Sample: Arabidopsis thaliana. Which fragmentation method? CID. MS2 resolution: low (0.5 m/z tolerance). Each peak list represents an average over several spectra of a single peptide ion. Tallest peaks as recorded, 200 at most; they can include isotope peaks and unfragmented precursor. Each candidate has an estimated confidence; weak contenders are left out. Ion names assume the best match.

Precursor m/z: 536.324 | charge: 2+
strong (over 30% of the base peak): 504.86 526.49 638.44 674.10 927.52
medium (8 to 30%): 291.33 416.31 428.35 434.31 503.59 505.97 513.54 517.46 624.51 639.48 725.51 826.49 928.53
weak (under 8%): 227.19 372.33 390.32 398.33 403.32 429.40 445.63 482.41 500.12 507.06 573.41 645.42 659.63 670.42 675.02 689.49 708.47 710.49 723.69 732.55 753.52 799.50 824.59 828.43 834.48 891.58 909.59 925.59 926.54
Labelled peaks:
y1 +K(+144.10) 291.33
y2 +H 428.35
y4 +PI 638.44
y5 +S 725.51
y6 +T 826.49
b3 +(+144.10)-TTS 434.31
y5-NH3 708.47
b3-H2O 416.31
a6 753.52
y2 isotope 429.40
y4 isotope 639.48
Ranking: {"(+144.10)-TTSPIHK(+144.10)": 0.98}
Molecular formula: C42[13C]6H82N12[15N]2O13 | Monoisotopic mass: 1070.6328 Da | Bonds covered: 5 of 6 | Species: Arabidopsis thaliana